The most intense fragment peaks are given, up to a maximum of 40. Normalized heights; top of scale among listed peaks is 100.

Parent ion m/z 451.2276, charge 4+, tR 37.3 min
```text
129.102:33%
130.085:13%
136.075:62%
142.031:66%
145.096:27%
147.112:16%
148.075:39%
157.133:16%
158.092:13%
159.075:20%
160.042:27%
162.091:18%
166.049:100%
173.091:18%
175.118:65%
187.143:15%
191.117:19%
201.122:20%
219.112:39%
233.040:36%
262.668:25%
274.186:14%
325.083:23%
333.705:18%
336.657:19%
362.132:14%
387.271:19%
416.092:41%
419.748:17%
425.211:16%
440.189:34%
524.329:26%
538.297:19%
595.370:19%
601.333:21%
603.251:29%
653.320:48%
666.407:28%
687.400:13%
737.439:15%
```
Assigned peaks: 175.118 -> y1 +R | 274.186 -> y2 +V | 387.271 -> y3 +L | 524.329 -> y4 +H | 262.668 -> y4^2+ | 595.370 -> y5 +A | 666.407 -> y6 +A | 333.705 -> y6^2+ | 737.439 -> y7 +A | 419.748 -> y8^2+ +T | 158.092 -> y1-NH3 | 440.189 -> b4-H2O | 603.251 -> b5-H2O | 159.075 -> a2 | 136.075 -> imm Y
Assignment: EGDRYANSATAAAHLVR
Chance of being right: 99%
Alternatives: none in contention
Monoisotopic mass: 1800.8867 Da
Bond coverage: 8 of 16
Protein: Putative O-methyltransferase, family 2 (NITMOv2_3654, A0A0K2GGH7)
Location: 73-89
Protein's organism: Nitrospira moscoviensis
Observed mass: 1800.881 Da

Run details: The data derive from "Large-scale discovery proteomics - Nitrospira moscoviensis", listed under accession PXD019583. The sample derives from Nitrospira moscoviensis. Digested with trypsin. Tandem mass spectra were obtained on Q Exactive.